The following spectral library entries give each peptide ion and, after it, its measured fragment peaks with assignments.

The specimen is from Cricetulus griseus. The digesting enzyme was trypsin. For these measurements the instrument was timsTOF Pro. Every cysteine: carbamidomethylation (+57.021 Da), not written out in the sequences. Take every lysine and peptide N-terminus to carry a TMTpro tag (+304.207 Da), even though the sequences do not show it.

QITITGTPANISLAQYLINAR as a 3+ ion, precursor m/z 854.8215
* 136.076 | 18.7 (immonium Y)
* 141.101 | 48.9
* 155.104 | 13.9
* 159.085 | 12.0
* 169.104 | 42.7
* 173.127 | 21.2 (internal IS-CO)
* 175.121 | 25.0 (y1)
* 183.120 | 13.2
* 201.121 | 20.3 (internal IS)
* 253.242 | 79.8
* 257.256 | 82.7
* 259.260 | 82.2
* 263.276 | 100.0
* 265.283 | 91.0
* 315.200 | 24.7
* 371.227 | 12.0
* 399.217 | 14.4
* 473.283 | 11.9 (y4)
* 546.356 | 23.3 (b2)
* 586.364 | 12.1 (y5)
* 588.376 | 14.5
* 629.385 | 17.8
* 647.404 | 36.9 (b3)
* 732.472 | 15.0
* 749.430 | 29.6 (y6)
* 760.488 | 45.1 (b4)
* 775.506 | 15.5
* 856.508 | 43.3
* 859.499 | 12.6
* 861.529 | 28.8 (b5)
* 877.492 | 26.5 (y7)
* 918.554 | 23.5 (b6)
* 948.526 | 47.1 (y8)
* 973.597 | 13.4
* 1019.603 | 68.3 (b7)
* 1061.613 | 12.2 (y9)
* 1148.641 | 58.7 (y10)
* 1414.821 | 32.8 (b11)
* 1526.834 | 12.3 (y14-NH3)
* 1708.006 | 16.9
Match confidence: 99%